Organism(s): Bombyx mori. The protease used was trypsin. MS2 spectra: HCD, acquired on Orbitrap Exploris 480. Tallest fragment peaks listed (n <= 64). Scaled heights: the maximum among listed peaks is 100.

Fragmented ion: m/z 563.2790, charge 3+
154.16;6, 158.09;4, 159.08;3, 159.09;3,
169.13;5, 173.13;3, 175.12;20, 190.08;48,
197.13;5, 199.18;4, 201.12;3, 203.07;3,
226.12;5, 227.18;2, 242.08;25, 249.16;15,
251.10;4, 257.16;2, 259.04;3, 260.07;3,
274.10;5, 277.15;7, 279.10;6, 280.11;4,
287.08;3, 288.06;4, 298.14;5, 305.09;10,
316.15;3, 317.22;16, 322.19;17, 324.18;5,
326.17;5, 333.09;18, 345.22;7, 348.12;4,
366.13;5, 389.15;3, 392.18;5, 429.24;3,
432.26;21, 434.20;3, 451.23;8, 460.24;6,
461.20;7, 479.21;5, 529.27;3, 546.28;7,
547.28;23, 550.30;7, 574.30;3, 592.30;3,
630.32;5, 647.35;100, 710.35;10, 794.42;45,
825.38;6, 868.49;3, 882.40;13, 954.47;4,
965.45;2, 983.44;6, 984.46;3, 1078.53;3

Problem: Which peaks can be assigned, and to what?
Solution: y1-NH3 at 158.09, y1 at 175.12, a2 at 249.16, y2-NH3 at 257.16, internal TGD at 274.10, b2 at 277.15, internal N[Deamidated]SI-H2O at 298.14, internal N[Deamidated]SI at 316.15, y3 at 345.22, internal YN[Deamidated]S-H2O at 348.12, internal YN[Deamidated]S at 366.13, b3 at 392.18, internal N[Deamidated]SIL at 429.24, y4 at 432.26, b4-H2O at 461.20, b4 at 479.21, y5-H2O at 529.27, y5 at 547.28, b5 at 592.30, y6 at 710.35, y7 at 825.38, y8 at 882.40, y9 at 983.44, y10-H2O at 1078.53

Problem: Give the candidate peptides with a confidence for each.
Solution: LYN[Deamidated]SILTGDYDSAVR - firm

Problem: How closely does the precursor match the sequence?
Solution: Taking 563.2773 as the calculated m/z, the error equals +3.0 ppm.

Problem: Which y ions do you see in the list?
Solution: y1, y3, y4, y5, y6, y7, y8 and y9.